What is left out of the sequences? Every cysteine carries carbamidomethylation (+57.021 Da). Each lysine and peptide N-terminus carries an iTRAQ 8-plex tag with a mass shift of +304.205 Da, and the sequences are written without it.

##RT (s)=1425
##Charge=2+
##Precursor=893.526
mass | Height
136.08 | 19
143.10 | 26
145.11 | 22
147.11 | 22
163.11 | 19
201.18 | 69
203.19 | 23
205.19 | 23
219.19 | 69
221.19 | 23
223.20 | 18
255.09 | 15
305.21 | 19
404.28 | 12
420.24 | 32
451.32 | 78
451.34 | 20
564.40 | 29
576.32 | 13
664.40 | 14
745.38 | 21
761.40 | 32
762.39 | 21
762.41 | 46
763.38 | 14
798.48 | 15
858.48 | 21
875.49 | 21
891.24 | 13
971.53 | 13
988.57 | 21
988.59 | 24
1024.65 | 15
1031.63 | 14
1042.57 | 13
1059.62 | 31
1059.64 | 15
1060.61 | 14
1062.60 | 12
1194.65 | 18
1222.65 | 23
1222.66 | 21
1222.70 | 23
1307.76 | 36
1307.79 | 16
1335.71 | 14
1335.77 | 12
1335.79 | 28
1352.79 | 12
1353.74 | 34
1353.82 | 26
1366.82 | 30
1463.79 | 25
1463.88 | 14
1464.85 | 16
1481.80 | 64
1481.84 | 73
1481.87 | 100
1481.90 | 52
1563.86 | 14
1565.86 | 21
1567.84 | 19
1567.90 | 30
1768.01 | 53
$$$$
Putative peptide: DRADLIAYLK
Confidence: confident
Other candidates: none
Intensity explained: 29%; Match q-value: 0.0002; Observed mass: 1785.037 Da
Labelled peaks: 451.32 [y1], 564.40 [y2], 798.48 [y4], 1024.65 [y6], 1366.82 [y9], 420.24 [b1], 762.41 [b4], 875.49 [b5], 988.57 [b6], 1059.62 [b7], 1222.66 [b8], 1335.77 [b9], 745.38 [b4-NH3], 858.48 [b5-NH3], 971.53 [b6-NH3], 1042.57 [b7-NH3], 1307.76 [a9], 136.08 [imm(Y)], 305.21 [whole tag]

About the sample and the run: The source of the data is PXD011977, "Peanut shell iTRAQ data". Biological source: Arachis hypogaea. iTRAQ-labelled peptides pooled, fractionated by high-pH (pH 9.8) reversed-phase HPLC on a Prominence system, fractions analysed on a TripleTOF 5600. Experimental condition: run type: fraction series; material: shell; extract: high-pH reversed-phase peptide fraction; itraq channels: mixed treatment conditions. The digesting enzyme was trypsin. Note that the instrument was TripleTOF 5600.